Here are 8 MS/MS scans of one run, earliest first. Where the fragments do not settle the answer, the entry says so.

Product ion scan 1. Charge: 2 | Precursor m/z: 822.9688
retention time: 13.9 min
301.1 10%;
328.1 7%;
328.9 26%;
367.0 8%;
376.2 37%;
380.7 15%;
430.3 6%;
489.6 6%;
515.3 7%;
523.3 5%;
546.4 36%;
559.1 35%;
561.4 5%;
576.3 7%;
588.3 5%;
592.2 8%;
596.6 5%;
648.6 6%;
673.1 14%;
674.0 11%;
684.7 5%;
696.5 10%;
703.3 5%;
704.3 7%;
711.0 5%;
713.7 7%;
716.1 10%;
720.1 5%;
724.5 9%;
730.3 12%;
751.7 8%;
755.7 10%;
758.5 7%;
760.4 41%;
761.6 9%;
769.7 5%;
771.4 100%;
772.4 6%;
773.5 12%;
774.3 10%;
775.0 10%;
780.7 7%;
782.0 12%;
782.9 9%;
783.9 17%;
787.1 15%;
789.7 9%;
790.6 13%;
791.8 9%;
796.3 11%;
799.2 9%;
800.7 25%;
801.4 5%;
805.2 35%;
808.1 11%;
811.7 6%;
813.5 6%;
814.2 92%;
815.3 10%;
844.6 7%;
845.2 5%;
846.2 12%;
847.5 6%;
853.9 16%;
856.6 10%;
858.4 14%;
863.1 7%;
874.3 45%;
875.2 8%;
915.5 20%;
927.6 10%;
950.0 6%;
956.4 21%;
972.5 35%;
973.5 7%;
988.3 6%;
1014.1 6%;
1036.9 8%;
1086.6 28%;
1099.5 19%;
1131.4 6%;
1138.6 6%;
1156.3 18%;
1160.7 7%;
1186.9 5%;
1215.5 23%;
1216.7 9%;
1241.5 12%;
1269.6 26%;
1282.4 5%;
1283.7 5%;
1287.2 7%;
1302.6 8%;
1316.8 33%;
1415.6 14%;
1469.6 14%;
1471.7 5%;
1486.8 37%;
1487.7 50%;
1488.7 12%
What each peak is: 376.2 y1 | 546.4 y3 | 771.4 y5 | 858.4 y6 | 915.5 y7 | 972.5 y8 | 1086.6 y9 | 1215.5 y10 | 1316.8 y11 | 430.3 b2 | 559.1 b3 | 673.1 b4 | 730.3 b5 | 787.1 b6 | 874.3 b7 | 1099.5 b9 | 1156.3 b10 | 1269.6 b11 | 1138.6 b10-18 | 301.1 a1 | 814.2 p-18^2 | 772.4 y5+i | 875.2 b7+i | 973.5 y8+i | 1216.7 y10+i
Rank 1: (+229.16)-VTENGGSPQGIK(+229.16) (0.99)
Chemical formula: C65[13C]8H123N17[15N]2O23 | Mass error: -1.1 ppm | Cleavages seen: 10 of 11

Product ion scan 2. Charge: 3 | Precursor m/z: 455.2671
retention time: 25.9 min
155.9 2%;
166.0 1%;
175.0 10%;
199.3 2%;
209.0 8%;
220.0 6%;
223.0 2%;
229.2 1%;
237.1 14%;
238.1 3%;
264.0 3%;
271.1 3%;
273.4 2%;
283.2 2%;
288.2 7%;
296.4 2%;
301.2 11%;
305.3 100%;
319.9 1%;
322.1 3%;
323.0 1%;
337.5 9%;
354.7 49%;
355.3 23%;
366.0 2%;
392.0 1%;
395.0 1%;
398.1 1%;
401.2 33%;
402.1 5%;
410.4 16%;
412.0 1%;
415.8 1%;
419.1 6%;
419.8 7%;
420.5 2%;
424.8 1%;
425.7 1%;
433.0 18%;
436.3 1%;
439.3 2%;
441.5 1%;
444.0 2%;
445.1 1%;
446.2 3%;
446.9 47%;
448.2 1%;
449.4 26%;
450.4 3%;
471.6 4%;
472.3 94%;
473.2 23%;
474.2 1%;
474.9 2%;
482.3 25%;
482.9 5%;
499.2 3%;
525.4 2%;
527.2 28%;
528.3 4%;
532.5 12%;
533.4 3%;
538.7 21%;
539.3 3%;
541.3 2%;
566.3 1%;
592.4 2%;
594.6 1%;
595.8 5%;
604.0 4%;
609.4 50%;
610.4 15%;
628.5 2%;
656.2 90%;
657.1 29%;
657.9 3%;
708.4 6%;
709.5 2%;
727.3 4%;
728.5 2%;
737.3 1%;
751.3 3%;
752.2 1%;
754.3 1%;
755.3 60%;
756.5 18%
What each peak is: 175.0 y1 | 288.2 y2 | 401.2 y3 | 472.3 y4 | 609.4 y5 | 305.3 y5^2 | 708.4 y6 | 354.7 y6^2 | 532.5 y9^2 | 301.2 b1 | 527.2 b3 | 656.2 b4 | 755.3 b5 | 446.9 b6^2 | 482.3 b7^2 | 538.7 b8^2 | 271.1 y2-17 | 410.4 y7-18^2 | 499.2 a3 | 237.1 y6^3 or y4^2 | 449.4 p-18^3 | 402.1 y3+i | 473.2 y4+i | 528.3 b3+i | 610.4 y5+i | 657.1 b4+i | 709.5 y6+i | 756.5 b5+i
Rank 1: (+229.16)-APEEVHALLR (0.99)
Chemical formula: C58[13C]4H103N16[15N]O17 | Mass error: -2.0 ppm | Cleavages seen: 8 of 9

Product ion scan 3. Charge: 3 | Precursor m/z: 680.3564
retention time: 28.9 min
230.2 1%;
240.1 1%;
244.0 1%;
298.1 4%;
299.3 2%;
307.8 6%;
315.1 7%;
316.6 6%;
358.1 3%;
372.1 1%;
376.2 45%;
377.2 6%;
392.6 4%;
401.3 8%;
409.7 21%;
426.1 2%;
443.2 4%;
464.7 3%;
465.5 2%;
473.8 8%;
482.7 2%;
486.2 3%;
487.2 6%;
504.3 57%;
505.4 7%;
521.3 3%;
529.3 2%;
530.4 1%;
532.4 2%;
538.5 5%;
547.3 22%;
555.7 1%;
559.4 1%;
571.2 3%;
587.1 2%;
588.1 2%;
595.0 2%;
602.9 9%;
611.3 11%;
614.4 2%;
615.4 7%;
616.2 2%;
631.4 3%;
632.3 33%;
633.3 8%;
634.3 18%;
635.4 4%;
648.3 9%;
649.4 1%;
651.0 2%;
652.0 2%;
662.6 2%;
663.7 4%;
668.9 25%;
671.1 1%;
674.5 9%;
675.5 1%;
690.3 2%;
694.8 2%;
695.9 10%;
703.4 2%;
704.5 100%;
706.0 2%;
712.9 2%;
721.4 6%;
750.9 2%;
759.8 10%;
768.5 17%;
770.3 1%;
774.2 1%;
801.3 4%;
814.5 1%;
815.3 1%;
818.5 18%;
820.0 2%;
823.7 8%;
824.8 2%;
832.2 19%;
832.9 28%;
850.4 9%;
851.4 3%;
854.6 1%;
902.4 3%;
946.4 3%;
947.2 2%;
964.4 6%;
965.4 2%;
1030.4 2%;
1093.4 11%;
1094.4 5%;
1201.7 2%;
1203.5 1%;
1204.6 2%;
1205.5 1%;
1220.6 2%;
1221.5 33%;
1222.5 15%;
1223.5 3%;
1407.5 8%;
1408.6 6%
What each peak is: 376.2 y1 | 504.3 y2 | 632.3 y3 | 316.6 y3^2 | 818.5 y4 | 409.7 y4^2 | 759.8 y10^2 | 358.1 b1 | 521.3 b2 | 634.3 b3 | 721.4 b4 | 850.4 b5 | 964.4 b6 | 1093.4 b7 | 547.3 b7^2 | 1221.5 b8 | 611.3 b8^2 | 1407.5 b9 | 704.5 b9^2 | 768.5 b10^2 | 486.2 y2-18 | 614.4 y3-18 | 615.4 y3-17 | 473.8 y5^2 or b6-18^2 | 674.5 p-18^3 | 377.2 y1+i | 505.4 y2+i | 616.2 y3-17+i | 633.3 y3+i | 635.4 b3+i | 851.4 b5+i | 965.4 b6+i | 1094.4 b7+i | 1222.5 b8+i | 1408.6 b9+i
Rank 1: (+229.16)-QYLSENEQWQQK(+229.16) (0.99)
Chemical formula: C85[13C]8H141N21[15N]2O28 | Mass error: -2.5 ppm | Cleavages seen: 11 of 11

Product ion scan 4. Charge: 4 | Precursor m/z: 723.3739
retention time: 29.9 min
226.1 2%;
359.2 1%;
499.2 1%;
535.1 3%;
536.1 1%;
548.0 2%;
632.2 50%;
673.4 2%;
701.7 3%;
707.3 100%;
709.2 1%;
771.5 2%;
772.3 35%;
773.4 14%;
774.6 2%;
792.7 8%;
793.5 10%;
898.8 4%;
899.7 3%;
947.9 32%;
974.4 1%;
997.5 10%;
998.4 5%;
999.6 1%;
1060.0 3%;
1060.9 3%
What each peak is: 792.7 y11^2 | 898.8 y13^2 | 947.9 y14^2 | 632.2 y14^3 | 1060.0 y16^2 | 707.3 y16^3 | 673.4 b5 | 772.3 b6 | 997.5 b8 | 548.0 b9^2 | 773.4 b6+i | 998.4 b8+i
Rank 1: (+229.16)-AVESGVPQPPDPPVQRDEEEEK(+229.16) (0.90)
Chemical formula: C119[13C]8H202N30[15N]2O44 | Mass error: -3.3 ppm | Cleavages seen: 5 of 21

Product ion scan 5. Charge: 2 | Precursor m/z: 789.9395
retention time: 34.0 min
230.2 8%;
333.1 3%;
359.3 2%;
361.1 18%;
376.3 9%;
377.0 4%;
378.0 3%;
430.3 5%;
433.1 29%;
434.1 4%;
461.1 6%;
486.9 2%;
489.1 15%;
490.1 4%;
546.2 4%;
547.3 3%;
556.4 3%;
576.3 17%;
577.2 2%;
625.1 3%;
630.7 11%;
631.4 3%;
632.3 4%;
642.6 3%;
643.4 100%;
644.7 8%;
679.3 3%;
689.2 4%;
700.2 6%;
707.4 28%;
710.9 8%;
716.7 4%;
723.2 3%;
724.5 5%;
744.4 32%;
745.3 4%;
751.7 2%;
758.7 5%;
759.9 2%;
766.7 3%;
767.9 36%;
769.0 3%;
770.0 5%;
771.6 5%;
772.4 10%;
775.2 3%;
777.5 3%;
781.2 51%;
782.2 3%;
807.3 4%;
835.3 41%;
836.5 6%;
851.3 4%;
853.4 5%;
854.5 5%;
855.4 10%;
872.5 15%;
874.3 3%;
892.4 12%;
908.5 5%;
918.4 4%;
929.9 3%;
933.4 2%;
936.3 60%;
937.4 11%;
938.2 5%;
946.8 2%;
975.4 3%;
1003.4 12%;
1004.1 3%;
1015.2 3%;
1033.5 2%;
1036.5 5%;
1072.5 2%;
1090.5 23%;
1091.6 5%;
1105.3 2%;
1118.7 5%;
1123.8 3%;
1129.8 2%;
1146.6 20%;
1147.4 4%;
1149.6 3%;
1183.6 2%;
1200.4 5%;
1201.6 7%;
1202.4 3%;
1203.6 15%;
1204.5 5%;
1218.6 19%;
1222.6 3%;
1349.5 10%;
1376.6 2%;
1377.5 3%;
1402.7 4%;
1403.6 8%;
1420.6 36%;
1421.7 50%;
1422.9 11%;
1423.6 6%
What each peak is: 376.3 y1 | 433.1 y2 | 643.4 y4 | 744.4 y5 | 872.5 y6 | 1090.5 y8 | 1218.6 y9 | 361.1 b1 | 489.1 b2 | 576.3 b3 | 707.4 b4 | 835.3 b5 | 936.3 b6 | 1033.5 b7 | 1146.6 b8 | 1203.6 b9 | 359.3 y1-17 | 854.5 y6-18 | 855.4 y6-17 | 1072.5 y8-18 | 1201.6 y9-17 | 689.2 b4-18 | 918.4 b6-18 | 333.1 a1 | 679.3 a4 | 807.3 a5 | 781.2 p-18^2 | 434.1 y2+i | 490.1 b2+i | 577.2 b3+i | 745.3 y5+i | 836.5 b5+i | 937.4 b6+i | 1091.6 y8+i | 1147.4 b8+i | 1202.4 y9-17+i | 1204.5 b9+i
Rank 1: (+229.16)-MQSMQTPLGK(+229.16) (0.99)
Chemical formula: C62[13C]8H121N15[15N]2O19S2 | Mass error: -1.9 ppm | Cleavages seen: 9 of 9

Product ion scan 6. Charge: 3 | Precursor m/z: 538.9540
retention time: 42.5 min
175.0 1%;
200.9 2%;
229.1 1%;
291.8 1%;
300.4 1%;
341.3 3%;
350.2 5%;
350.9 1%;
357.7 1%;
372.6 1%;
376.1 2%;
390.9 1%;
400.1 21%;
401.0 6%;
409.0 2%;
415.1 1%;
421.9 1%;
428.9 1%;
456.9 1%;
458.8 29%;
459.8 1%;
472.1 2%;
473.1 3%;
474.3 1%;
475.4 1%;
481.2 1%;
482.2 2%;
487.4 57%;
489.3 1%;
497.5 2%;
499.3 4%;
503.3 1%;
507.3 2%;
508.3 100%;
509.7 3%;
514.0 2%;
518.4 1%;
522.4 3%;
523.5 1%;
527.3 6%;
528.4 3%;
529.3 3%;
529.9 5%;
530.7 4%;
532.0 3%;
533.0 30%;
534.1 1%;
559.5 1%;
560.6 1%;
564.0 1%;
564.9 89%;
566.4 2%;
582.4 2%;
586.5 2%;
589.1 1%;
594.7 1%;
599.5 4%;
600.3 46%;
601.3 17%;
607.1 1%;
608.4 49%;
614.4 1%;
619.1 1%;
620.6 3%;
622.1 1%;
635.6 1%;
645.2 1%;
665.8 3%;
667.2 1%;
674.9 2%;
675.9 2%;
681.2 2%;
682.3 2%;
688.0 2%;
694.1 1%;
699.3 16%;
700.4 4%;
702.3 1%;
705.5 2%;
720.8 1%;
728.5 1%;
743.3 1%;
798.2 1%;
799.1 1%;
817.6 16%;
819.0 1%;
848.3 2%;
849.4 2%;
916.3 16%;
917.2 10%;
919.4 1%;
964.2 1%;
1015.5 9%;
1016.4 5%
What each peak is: 400.1 y3 | 487.4 y4 | 600.3 y5 | 699.3 y6 | 350.2 y6^2 | 817.6 b5 | 916.3 b6 | 458.8 b6^2 | 1015.5 b7 | 508.3 b7^2 | 564.9 b8^2 | 608.4 b9^2 | 582.4 y5-18 | 341.3 y6-18^2 | 499.3 b7-18^2 | 533.0 p-18^3 | 401.0 y3+i | 601.3 y5+i | 700.4 y6+i | 917.2 b6+i | 1016.4 b7+i
Rank 1: (+229.16)-EDDLDVVLSPQR (0.99)
Chemical formula: C66[13C]4H116N17[15N]O25 | Mass error: -3.8 ppm | Cleavages seen: 5 of 11

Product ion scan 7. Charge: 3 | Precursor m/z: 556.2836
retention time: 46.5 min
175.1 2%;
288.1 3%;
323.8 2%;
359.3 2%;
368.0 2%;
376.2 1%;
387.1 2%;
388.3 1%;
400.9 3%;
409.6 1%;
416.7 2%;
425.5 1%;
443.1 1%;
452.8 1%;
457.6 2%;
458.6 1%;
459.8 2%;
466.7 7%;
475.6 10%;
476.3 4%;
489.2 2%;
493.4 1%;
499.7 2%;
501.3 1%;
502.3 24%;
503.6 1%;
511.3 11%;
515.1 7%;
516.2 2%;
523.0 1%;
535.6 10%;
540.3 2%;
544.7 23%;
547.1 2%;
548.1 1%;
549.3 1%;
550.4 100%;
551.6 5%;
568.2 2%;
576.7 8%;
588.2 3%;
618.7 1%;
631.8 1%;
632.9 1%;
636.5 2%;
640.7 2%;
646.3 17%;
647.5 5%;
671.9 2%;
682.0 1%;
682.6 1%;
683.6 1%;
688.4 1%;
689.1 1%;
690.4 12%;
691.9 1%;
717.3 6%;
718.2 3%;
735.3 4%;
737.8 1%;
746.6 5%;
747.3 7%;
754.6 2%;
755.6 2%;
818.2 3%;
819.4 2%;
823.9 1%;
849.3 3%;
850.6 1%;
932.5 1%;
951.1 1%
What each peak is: 288.1 y2 | 387.1 y3 | 515.1 y4 | 646.3 y5 | 323.8 y5^2 | 540.3 y9^2 | 588.2 b3 | 735.3 b4 | 849.3 b5 | 475.6 b6^2 | 511.3 b7^2 | 576.7 b8^2 | 640.7 b9^2 | 690.4 b10^2 | 502.3 b7-18^2 | 550.4 p-18^3 | 516.2 y4+i
Rank 1: (+229.16)-EDNFNTAMQVLR (0.99)
Chemical formula: C68[13C]4H116N19[15N]O23S | Mass error: -3.5 ppm | Cleavages seen: 8 of 11

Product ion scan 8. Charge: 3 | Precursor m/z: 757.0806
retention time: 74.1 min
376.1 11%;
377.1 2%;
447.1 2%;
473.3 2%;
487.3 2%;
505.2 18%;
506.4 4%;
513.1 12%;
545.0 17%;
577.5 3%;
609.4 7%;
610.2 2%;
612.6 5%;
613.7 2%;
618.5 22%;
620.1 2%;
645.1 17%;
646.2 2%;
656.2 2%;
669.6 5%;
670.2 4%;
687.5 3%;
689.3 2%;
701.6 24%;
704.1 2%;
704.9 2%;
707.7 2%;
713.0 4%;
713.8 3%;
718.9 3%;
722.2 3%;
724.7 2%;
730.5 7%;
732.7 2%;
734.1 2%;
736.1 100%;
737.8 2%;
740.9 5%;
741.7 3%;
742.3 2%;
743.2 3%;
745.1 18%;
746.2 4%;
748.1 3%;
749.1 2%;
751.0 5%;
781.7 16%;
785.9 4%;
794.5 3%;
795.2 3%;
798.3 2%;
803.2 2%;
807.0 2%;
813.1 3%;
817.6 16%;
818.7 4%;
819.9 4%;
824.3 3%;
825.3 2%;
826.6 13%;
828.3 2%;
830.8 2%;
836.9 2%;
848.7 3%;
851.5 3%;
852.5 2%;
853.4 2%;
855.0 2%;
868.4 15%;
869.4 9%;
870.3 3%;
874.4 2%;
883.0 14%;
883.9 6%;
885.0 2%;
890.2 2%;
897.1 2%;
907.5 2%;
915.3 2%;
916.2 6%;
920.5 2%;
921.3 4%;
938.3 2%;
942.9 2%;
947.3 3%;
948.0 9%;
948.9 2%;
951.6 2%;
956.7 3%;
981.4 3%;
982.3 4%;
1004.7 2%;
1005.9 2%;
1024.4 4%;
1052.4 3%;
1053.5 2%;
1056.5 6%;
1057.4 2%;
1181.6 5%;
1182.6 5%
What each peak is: 376.1 y1 | 505.2 y2 | 618.5 y3 | 781.7 y4 | 868.4 y5 | 981.4 y6 | 1052.4 y7 | 1181.6 y8 | 545.0 b7^2 | 645.1 b9^2 | 701.6 b10^2 | 745.1 b11^2 | 826.6 b12^2 | 883.0 b13^2 | 948.0 b14^2 | 736.1 b11-18^2 | 817.6 b12-18^2 | 377.1 y1+i | 506.4 y2+i | 869.4 y5+i | 1053.5 y7+i | 1182.6 y8+i
Rank 1: (+229.16)-RLPVM(+15.99)MDEALSYLEK(+229.16) (0.65); or (+229.16)-RLPVMM(+15.99)DEALSYLEK(+229.16) (0.35)
Same sequence; the site is what is uncertain.

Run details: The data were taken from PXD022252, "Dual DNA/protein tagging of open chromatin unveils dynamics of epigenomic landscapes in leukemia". Sample origin: Homo sapiens. Conditions of this sample: material: nuclear lysate; extract: streptavidin enrichment of biotin-tagged chromatin proteins. For digestion, trypsin was used. Mass spectrometer: LTQ Orbitrap. Fragmentation method: CID. MS2 resolution: low (0.5 m/z tolerance).